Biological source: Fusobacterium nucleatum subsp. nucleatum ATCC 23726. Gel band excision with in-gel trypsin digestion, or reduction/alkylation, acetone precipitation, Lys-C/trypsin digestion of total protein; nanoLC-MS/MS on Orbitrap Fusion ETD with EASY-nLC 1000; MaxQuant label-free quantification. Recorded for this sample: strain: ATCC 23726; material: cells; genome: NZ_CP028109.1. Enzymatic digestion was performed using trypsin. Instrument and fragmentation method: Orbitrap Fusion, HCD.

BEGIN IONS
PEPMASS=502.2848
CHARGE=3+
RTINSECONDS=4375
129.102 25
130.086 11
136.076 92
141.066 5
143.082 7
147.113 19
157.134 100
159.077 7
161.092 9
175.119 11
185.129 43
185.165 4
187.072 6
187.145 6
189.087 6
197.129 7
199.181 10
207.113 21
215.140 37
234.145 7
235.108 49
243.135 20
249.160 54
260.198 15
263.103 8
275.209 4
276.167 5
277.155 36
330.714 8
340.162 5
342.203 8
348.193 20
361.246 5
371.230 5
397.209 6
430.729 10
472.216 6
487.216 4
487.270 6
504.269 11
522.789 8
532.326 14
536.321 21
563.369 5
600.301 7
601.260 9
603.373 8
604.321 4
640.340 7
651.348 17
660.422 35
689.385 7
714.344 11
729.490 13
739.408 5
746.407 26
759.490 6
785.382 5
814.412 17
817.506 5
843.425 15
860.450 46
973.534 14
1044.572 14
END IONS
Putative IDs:
  ALLYAINGGKDELK (50%)
  ALLYAINGGKDEIK (50%)
Peaks accounted for (first sequence):
mz,ion
129.102,y1-H2O
130.086,y1-NH3
136.076,imm. Y
147.113,y1
157.134,a2
185.129,b2
207.113,YA-CO internal
215.140,EL-CO internal
235.108,YA internal
243.135,EL internal
249.160,LY-CO internal
260.198,y2
277.155,LY internal
348.193,LYA internal
371.230,y3-H2O
430.729,y8²⁺
487.270,y9²⁺
504.269,y4
522.789,y10²⁺
604.321,y11²⁺
689.385,y6
746.407,y7
843.425,y8-NH3
860.450,y8
973.534,y9
1044.572,y10